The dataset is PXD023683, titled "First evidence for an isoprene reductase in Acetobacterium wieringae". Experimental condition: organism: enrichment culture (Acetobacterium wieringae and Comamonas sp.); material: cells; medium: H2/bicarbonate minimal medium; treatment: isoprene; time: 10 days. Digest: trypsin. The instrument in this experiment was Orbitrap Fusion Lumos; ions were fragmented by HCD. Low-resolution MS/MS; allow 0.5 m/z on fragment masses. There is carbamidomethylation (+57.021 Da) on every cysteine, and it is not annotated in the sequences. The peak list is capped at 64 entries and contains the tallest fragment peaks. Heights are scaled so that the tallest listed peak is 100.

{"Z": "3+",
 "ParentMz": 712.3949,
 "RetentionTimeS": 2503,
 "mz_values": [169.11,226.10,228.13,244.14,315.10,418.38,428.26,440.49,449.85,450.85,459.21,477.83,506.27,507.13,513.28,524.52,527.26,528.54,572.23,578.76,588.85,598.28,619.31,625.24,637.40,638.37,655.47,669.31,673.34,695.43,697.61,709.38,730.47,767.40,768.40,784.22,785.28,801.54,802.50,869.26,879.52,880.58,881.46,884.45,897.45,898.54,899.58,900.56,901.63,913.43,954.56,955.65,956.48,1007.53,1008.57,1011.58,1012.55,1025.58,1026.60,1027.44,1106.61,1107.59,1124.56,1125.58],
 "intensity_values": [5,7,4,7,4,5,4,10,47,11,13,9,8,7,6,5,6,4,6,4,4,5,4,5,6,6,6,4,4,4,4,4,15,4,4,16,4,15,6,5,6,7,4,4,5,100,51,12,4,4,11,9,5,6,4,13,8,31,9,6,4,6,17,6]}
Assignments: y2 = 244.14; y10²⁺ = 449.85; y5 = 459.21; b10²⁺ = 477.83; y11²⁺ = 506.27; b11²⁺ = 513.28; b6 = 598.28; y7-H2O = 655.47; y7 = 673.34; y8 = 730.47; b8-NH3 = 767.40; y9 = 801.54; y9 13C = 802.50; b9-H2O = 879.52; b9 = 897.45; y10 = 898.54; y10 13C = 899.58; b10 = 954.56; b10 13C = 955.65; b11-H2O = 1007.53; b11-H2O 13C = 1008.57; y11 = 1011.58; y11 13C = 1012.55; b11 = 1025.58; b11 13C = 1026.60; b12-H2O = 1106.61; b12-NH3 = 1107.59; b12 = 1124.56; b12 13C = 1125.58
Assignment: AGLDQLDALGAVLPAGTLSGAPK - 99%
Modifications: none; Calculated monoisotopic mass: 2134.1634 Da; Precursor mass error: -0.2 ppm; Share of listed intensity explained: 69%; Bond coverage: 11 of 22